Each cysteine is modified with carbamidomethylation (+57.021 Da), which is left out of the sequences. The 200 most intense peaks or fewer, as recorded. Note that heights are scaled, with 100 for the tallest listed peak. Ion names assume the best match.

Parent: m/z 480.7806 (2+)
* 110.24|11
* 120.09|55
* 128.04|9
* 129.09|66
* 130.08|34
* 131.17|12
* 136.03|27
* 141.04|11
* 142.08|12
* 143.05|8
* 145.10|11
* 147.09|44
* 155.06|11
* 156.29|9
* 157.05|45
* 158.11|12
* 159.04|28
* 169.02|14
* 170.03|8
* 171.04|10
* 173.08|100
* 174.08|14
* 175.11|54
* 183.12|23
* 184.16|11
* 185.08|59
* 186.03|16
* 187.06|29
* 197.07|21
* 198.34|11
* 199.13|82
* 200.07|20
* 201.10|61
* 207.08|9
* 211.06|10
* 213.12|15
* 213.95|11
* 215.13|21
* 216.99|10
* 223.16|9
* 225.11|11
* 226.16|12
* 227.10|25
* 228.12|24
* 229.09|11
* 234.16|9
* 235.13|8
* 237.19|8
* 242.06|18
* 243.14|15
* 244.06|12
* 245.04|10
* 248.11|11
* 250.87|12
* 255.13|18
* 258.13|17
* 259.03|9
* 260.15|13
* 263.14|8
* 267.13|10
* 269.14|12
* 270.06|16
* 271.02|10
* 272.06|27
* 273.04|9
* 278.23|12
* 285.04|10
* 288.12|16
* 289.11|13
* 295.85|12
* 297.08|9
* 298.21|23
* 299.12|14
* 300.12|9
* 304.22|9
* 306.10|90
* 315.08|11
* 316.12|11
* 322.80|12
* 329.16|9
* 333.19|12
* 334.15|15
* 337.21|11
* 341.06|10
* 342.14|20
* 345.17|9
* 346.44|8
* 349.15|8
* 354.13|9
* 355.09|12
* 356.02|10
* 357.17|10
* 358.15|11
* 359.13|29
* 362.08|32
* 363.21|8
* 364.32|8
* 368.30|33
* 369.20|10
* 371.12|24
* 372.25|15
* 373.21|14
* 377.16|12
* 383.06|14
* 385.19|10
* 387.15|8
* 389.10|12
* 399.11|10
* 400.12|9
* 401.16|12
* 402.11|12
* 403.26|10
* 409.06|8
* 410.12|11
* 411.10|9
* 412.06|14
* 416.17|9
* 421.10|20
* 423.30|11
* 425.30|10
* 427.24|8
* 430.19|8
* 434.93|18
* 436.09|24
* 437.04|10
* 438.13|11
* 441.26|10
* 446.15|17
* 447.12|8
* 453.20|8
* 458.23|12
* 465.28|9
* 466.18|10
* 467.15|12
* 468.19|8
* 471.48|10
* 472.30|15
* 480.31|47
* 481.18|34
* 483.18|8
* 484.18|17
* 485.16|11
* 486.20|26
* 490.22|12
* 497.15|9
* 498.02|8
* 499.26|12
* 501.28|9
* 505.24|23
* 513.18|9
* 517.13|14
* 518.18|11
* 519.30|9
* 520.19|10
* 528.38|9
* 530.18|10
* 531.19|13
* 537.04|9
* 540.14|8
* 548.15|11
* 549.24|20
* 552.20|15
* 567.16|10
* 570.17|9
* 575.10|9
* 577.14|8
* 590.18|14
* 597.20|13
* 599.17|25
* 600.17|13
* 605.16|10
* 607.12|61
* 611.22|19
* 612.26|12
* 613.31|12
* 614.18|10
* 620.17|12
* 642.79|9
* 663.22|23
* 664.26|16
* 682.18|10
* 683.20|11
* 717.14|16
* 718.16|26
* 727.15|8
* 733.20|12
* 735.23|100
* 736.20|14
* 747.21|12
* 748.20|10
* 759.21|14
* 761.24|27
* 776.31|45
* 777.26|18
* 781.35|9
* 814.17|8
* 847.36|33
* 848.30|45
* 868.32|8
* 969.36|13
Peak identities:
y1 +K 147.09
y2 +M 278.23
y3 +A 349.15
y4 +S 436.09
y5 +L 549.24
y6 +N 663.22
y7 +L 776.31
y8 +A 847.36
b2 +IA 185.08
b3 +L 298.21
y1-H2O 129.09
a2 157.05
a3 270.06
y7 13C 777.26
Top hit: IALNLSAMK
Probability: 90%
PTMs: none
Calculated monoisotopic mass: 959.5474 Da

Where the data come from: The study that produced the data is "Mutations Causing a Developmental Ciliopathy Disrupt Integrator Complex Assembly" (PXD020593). Organisms in this study: Drosophila melanogaster and Homo sapiens. Sample conditions: strain: S2. Digestion protease: trypsin. The instrument used was Orbitrap Fusion. Fragment m/z values are accurate only to about 0.5.